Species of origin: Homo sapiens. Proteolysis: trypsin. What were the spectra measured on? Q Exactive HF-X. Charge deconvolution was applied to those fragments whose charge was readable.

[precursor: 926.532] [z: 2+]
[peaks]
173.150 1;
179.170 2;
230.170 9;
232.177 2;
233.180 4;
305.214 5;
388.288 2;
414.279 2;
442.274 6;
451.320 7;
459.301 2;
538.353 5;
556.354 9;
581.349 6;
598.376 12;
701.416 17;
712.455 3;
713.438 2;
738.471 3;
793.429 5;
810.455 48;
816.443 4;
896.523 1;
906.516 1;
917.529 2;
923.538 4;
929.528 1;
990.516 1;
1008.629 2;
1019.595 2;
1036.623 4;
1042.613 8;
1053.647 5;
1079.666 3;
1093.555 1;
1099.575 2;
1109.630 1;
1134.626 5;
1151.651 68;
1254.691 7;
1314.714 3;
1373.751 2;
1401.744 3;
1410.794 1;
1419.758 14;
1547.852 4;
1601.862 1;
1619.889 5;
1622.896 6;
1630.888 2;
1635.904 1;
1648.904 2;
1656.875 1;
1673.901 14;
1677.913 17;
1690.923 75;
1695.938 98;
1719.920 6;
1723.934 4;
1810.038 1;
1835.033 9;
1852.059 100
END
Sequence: [TMTpro]-HRPDLIDYSK[TMTpro]
Chance of being right: 99%
Competing matches: none
PTMs: a TMTpro tag on the N-terminus and a TMTpro tag on K10
Intensity explained: 51%
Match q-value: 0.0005
Order taken from the database: P3-D4
Assignments: 451.320 (y1 +K[TMTpro]) | 538.353 (y2 +S) | 701.416 (y3 +Y) | 816.443 (y4 +D) | 929.528 (y5 +I) | 1042.613 (y6 +L) | 1254.691 (y8 +PD) | 1410.794 (y9 +R) | 442.274 (b1 +[TMTpro]-H) | 598.376 (b2 +R) | 810.455 (b4 +PD) | 923.538 (b5 +L) | 1036.623 (b6 +I) | 1151.651 (b7 +D) | 1314.714 (b8 +Y) | 1401.744 (b9 +S) | 581.349 (b2-17) | 793.429 (b4-17) | 906.516 (b5-17) | 1019.595 (b6-17) | 1134.626 (b7-17) | 414.279 (a1) | 1008.629 (a6) | 1373.751 (a9) | 917.529 (precursor-18^2) | 1852.059 (precursor) | 305.214 (cleaved tag)